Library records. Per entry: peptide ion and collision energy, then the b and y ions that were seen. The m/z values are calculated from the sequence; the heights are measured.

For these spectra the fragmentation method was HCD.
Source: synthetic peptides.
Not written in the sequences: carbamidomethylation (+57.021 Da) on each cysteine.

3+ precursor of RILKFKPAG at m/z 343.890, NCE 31
147.076	5	y2
244.129	100	y3
260.150	3	y5++
270.192	59	b2
324.197	2	y6++
329.724	6	b5++
372.224	19	y4
383.277	44	b3
393.771	21	b6++
442.297	4	b7++
477.816	2	b8++
511.371	17	b4
519.293	13	y5
647.388	5	y6
658.440	6	b5
786.535	3	b6

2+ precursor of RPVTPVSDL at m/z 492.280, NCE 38
132.102	47	y1
227.642	2	b4++
247.129	35	y2
254.161	9	b2
276.169	5	b5++
334.161	4	y3
353.230	11	b3
454.277	100	b4
530.282	2	y5
551.330	5	b5
650.398	42	b6
737.430	18	b7
852.457	55	b8

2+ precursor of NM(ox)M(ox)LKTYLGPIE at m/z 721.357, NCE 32
148.060	27	y1
261.145	26	y2
262.086	71	b2
358.197	100	y3
376.177	2	b6++
409.121	54	b3
415.219	71	y4
457.709	5	b7++
514.251	2	b8++
517.300	2	y9++
522.205	41	b4
528.303	11	y5
542.762	12	b9++
591.288	21	b10++
647.830	1	b11++
650.300	6	b5
691.366	3	y6
751.348	12	b6
792.414	2	y7
914.411	19	b7
920.509	15	y8
1027.495	16	b8
1033.593	9	y9
1084.517	43	b9
1180.628	8	y10

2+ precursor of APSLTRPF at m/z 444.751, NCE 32
169.097	11	b2
256.129	4	b3
263.139	9	y2
409.232	35	y7++
419.240	3	y3
520.288	25	y4
626.362	1	b6
633.372	26	y5
720.404	100	y6
817.457	9	y7

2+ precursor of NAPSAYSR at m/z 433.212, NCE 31
175.119	6	y1
186.087	14	b2
262.151	3	y2
283.140	3	b3
340.672	64	y6++
425.214	9	y3
496.251	25	y4
583.283	64	y5
680.336	100	y6
751.373	2	y7

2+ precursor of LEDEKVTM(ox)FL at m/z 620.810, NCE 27
132.102	42	y1
243.134	92	b2
279.170	44	y2
358.161	17	b3
426.206	19	y3
481.729	33	b8++
527.253	12	y4
714.367	11	b6
754.417	11	y6
883.459	19	y7
962.450	60	b8
998.486	100	y8
1109.518	36	b9
1127.529	32	y9

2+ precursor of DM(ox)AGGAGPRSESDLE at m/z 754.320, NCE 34
148.060	26	y1
261.145	24	y2
263.070	100	b2
334.107	27	b3
376.171	1	y3
391.128	6	b4
448.150	5	b5
519.187	5	b6
566.738	2	b12++
576.208	1	b7
592.246	12	y5
624.251	5	b13++
829.362	2	b9
835.379	1	y7
916.394	2	b10
932.432	14	y8
989.453	37	y9
1045.437	5	b11
1060.491	11	y10
1117.512	22	y11
1132.469	4	b12
1174.533	41	y12
1245.571	38	y13
1247.496	17	b13

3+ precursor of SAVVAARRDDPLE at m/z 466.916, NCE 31
148.060	16	y1
159.076	27	b2
258.145	6	b3
358.197	12	y3
406.248	6	b8++
521.275	37	b10++
521.767	27	y9++
569.802	14	b11++
571.302	55	y10++
620.836	100	y11++
626.344	8	b12++
656.354	15	y12++

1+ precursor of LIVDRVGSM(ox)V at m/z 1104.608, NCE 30
227.175	17	b2
326.244	11	b3
508.244	8	y5
597.372	45	b5
664.345	100	y6
696.440	14	b6
840.494	11	b8
987.529	20	b9

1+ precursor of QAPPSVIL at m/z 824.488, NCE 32
200.103	2	b2
245.186	1	y2
297.156	6	b3
528.339	5	y5
580.309	6	b6
625.392	100	y6
693.393	3	b7

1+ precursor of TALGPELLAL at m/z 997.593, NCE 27
173.092	1	b2
286.176	3	b3
343.198	4	b4
429.307	3	y4
440.250	3	b5
569.293	31	b6
655.403	40	y6
682.377	100	b7
712.424	33	y7
795.461	97	b8
825.508	40	y8
866.498	64	b9
896.545	2	y9

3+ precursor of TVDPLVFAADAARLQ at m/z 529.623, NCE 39
147.076	15	y1
201.123	23	b2
260.160	11	y2
316.150	20	b3
413.203	16	b4
416.262	17	y3
487.299	58	y4
526.287	25	b5
558.336	100	y5
625.356	43	b6
673.363	98	y6
744.400	71	y7
772.424	14	b7
815.437	43	y8
843.461	2	b8
962.505	31	y9
1061.574	8	y10